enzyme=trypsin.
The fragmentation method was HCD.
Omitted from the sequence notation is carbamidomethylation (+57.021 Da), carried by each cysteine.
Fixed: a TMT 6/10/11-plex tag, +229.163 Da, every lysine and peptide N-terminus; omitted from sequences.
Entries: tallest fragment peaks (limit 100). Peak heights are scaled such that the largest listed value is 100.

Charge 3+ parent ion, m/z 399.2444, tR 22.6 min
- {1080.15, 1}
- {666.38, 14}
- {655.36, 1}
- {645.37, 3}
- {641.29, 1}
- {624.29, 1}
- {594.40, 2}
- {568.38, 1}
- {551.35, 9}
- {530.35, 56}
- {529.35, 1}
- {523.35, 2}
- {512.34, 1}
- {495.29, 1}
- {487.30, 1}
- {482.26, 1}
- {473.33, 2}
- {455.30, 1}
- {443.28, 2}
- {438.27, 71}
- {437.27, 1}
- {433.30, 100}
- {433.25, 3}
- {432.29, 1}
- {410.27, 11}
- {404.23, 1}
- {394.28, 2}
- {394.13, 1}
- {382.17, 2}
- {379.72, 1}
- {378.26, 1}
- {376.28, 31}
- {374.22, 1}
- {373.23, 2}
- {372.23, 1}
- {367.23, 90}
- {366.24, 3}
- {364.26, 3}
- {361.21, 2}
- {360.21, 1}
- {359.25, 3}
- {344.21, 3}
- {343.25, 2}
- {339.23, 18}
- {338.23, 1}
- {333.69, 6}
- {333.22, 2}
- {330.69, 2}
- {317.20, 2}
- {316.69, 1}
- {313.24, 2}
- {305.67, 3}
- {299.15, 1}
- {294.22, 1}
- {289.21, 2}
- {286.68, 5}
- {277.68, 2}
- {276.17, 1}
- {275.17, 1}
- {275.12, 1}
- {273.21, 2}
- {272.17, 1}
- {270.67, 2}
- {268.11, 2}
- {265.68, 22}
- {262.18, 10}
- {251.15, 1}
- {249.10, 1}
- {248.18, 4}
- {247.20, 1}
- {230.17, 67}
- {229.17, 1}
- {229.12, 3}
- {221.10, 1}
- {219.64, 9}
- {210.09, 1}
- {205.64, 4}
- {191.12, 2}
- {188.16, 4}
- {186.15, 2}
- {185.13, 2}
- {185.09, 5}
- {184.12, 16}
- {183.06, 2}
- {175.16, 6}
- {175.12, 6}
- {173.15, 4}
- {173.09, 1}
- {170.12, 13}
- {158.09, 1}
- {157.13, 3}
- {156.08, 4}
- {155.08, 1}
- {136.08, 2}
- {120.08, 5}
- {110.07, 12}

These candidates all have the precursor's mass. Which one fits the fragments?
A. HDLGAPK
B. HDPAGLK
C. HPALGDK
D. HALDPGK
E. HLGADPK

The peptide is HALDPGK (D). Ion matches (b and y): 5 for A, 4 for B, 3 for C, 12 for D and 4 for E.

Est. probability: 99%
Assignments:
  433.30 y2
  367.23 b1
  438.27 b2
  230.17 cleaved tag
  530.35 y3
  376.28 y1
  265.68 y3++
  339.23 a1
  184.12 b1++
  666.38 b4
  110.07 imm(H)
  410.27 a2
  219.64 b2++
  551.35 b3
  333.69 b4++
  645.37 y4
  359.25 y1-NH3
  229.12 int LD
  157.13 int AL-CO
  185.13 int AL
  523.35 a3
  512.34 y3-H2O
  155.08 int PG